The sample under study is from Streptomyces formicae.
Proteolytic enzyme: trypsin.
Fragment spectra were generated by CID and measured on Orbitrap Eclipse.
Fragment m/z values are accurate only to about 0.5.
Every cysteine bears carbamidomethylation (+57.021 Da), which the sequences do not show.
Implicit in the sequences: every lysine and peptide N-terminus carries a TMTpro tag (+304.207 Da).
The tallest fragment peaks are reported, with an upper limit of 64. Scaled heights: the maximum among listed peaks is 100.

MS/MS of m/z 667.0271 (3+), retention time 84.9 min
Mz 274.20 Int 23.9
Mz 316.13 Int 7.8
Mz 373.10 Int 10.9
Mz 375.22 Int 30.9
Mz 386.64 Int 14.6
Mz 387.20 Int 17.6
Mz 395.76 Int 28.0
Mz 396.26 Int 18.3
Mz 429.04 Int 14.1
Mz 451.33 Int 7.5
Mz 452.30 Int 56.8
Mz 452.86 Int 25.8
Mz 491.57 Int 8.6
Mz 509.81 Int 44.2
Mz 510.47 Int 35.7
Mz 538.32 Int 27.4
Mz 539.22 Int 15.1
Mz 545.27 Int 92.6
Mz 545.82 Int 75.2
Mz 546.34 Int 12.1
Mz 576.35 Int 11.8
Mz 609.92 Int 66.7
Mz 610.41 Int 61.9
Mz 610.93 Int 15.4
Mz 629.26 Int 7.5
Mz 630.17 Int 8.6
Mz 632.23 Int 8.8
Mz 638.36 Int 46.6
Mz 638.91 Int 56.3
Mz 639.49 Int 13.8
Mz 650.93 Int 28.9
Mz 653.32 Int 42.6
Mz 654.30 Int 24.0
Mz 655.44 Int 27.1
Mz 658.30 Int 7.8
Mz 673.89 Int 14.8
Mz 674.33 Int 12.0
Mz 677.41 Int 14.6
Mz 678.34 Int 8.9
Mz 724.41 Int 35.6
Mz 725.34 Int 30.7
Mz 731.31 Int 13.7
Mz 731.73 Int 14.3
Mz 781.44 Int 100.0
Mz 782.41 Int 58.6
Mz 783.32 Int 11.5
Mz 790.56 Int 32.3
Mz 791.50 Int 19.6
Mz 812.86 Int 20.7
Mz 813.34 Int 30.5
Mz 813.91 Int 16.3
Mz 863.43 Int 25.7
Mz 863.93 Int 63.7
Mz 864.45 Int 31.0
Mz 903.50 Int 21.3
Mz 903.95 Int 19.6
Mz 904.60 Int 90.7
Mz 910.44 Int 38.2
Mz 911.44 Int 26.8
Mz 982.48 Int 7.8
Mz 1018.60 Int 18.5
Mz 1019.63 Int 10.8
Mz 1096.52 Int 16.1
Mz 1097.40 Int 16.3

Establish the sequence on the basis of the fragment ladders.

Converting the precursor at m/z 667.0271 (3+) to neutral mass gives 1998.059 Da.

With water plus a proton (19.018) as the starting point, the y ladder from the C-terminus reads:
y2 274.20: +255.18 = a gap consistent with R + V
y3 375.22: +101.02 = T
y4 538.32: +163.10 = Y
y5 653.32: +115.00 = D
y6 724.41: +71.09 = A
y7 781.44: +57.03 = G
y8 910.44: +129.00 = E
y? 1096.52: +186.08 = a gap consistent with W, or A + D, or E + G, or S + V
What is left from the last y ion to MH+: 902.55 = a stretch that the mass alone does not identify

b series from the N-terminal end, starting value H+ (1.007):
b? 576.35: +575.34 = a gap consistent with D + R, after taking off the terminal +304.21
b? 677.41: +101.06 = T
b? 790.56: +113.15 = L/I
b? 903.50: +112.94 = L/I
b? 1018.60: +115.10 = D

Given the precursor mass, the b ion at 1018.60 and the y ion at 910.44 break bonds that are 71.03 apart: A

Combined: [gap 575.34]TLLDAEGADYT[gap 255.18]. These steps give only the mass of each gap. Any L could be I.

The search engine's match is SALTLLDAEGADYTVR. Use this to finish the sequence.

575.34: (tmtpro)-SAL, 575.360 by calculation
255.18: VR, 255.170 by calculation
Whole peptide: calculated 1998.059 Da, measured 1998.059.

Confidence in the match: very high
Peak assignments: y2 at 274.20, y3 at 375.22, y4 at 538.32, y5 at 653.32, y6 at 724.41, y7 at 781.44, y8 at 910.44, y9++ at 491.57, y10 at 1096.52, b3 at 576.35, b4 at 677.41, b5 at 790.56, b6 at 903.50, b7 at 1018.60, b8++ at 545.27, b9++ at 609.92, b10++ at 638.36, b11++ at 673.89, b12++ at 731.73, b13++ at 813.34, b14++ at 863.93, b10-H2O++ at 629.26, b15-H2O++ at 903.95, y5 13C at 654.30, y7 13C at 782.41, b5 13C at 791.50, y8 13C at 911.44, b7 13C at 1019.63